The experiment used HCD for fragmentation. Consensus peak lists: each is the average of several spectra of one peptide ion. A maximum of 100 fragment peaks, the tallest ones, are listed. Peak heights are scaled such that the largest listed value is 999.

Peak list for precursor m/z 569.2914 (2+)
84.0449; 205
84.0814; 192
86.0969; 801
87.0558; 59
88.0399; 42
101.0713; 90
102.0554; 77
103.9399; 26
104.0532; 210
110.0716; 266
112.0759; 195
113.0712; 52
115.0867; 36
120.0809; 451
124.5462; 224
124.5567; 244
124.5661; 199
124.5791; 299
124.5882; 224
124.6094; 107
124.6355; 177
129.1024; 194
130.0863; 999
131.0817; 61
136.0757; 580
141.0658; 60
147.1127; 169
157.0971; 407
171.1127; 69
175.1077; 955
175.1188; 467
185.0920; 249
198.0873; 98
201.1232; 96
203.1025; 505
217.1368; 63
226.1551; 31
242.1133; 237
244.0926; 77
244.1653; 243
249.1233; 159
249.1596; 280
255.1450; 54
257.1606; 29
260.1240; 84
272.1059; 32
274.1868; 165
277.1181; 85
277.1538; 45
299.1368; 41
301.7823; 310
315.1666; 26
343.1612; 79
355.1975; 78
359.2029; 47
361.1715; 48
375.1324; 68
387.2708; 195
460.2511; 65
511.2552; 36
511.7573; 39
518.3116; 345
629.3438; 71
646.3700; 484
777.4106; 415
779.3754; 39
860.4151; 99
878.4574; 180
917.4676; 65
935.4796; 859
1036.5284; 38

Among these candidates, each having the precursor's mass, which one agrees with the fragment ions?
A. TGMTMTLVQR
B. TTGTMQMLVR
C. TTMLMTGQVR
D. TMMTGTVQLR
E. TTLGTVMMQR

B, which is TTGTMQMLVR.

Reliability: 0.99
Peak annotations:
84.0449	imm(Q-NH3)
86.0969	imm(L/I)
101.0713	imm(Q)
104.0532	imm(M)
175.1077	a(2)
175.1188	y(1)
185.0920	b(2)-H2O
203.1025	b(2)
242.1133	b(3)-H2O
257.1606	y(2)-NH3
260.1240	b(3)
274.1868	y(2)
343.1612	b(4)-H2O
361.1715	b(4)
387.2708	y(3)
518.3116	y(4)
629.3438	y(5)-NH3
646.3700	y(5)
777.4106	y(6)
878.4574	y(7)
917.4676	y(8)-H2O
935.4796	y(8)
1036.5284	y(9)